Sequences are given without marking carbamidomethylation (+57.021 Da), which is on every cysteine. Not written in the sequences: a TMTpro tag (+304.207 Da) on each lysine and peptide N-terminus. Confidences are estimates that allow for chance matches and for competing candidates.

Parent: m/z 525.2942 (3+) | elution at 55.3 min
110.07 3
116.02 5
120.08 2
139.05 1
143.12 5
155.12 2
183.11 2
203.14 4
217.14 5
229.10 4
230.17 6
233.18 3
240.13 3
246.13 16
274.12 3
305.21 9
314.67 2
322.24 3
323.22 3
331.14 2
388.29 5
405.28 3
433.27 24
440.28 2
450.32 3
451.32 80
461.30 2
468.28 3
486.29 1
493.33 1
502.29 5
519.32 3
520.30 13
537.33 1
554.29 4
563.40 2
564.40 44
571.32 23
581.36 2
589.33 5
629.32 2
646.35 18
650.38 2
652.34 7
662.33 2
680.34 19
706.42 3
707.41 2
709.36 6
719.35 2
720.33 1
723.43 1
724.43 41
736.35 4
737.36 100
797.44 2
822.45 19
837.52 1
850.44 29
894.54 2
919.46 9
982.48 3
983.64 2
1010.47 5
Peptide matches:
1. QSCGLCLK	confident
Modified residues: only the fixed ones
Molecular formula: C54[13C]14H118N14[15N]4O19S2
Cleavages seen: 7 of 7
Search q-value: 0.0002
Protein: Plexin-A1 (Plxna1, A0A8I6AGW9)
Precursor neutral mass: 1572.861 Da
Stretches of unproven order: none
Identified fragments: 246.13 (internal-LC-CO), 274.12 (internal-LC), 305.21 (cleaved tag), 331.14 (internal-CGL), 405.28 (a1), 433.27 (b1), 451.32 (y1), 502.29 (b2-H2O), 520.30 (b2), 564.40 (y2), 652.34 (a3), 662.33 (b3-H2O), 680.34 (b3), 706.42 (y3-H2O), 707.41 (y3-NH3), 709.36 (a4), 719.35 (b4-H2O), 720.33 (b4-NH3), 724.43 (y3), 737.36 (b4), 822.45 (a5), 837.52 (y4), 850.44 (b5), 894.54 (y5), 982.48 (a6), 1010.47 (b6)

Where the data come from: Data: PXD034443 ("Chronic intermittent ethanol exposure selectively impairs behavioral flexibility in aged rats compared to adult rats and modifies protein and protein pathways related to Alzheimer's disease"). The sample was prepared from Rattus norvegicus. Experimental condition: material: hippocampus; time: young adult (8 weeks old at start); tmt mix: ethanol gavage and water gavage rats; fraction: 10. The protease used was trypsin. Analysis was carried out on Q Exactive HF.